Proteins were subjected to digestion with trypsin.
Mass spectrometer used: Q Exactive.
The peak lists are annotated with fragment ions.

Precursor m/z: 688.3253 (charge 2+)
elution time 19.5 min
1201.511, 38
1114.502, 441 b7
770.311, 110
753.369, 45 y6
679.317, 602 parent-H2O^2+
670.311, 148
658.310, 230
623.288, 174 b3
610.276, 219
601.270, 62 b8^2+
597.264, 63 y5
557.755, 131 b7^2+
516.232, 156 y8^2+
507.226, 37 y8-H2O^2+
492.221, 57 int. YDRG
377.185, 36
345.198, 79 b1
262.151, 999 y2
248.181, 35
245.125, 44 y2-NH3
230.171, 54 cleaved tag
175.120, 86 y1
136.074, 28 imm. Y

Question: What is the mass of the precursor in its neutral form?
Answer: Neutral mass: 1374.636 Da; formula: (m/z − 1.00728) × 2.

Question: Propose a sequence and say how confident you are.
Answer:
#1 [+229.1629]-DYDRGYDSR [firm, 99%]